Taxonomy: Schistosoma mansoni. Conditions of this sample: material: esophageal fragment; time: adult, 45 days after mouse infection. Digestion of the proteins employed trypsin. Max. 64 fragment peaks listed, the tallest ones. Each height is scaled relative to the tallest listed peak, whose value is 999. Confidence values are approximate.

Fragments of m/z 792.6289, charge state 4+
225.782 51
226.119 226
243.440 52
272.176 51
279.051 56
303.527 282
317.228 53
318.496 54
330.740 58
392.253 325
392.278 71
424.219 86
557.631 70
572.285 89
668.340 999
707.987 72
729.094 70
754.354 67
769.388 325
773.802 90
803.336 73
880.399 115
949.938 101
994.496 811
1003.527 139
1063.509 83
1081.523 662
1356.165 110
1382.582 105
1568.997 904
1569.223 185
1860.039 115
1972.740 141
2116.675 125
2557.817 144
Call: IAQC(cam)VEAGSFWINSYNFVSPQTPFGGYK (confidence 0.90)
Molecular formula: C147H207N35O42S; Theoretical neutral mass: 3166.4859 Da; Precursor mass error: +0.2 ppm; Backbone bonds with an ion: 6 of 27; Measured neutral mass: 3166.486 Da; Order not shown by the fragments: I1-V5, E6-V18, P20-Q21, P23-F24, G25-K28
Peak annotations: 226.119 PQ internal; 424.219 y4; 572.285 b5; 668.340 y6; 754.354 b7-H2O; 769.388 y7; 994.496 y9; 1081.523 y10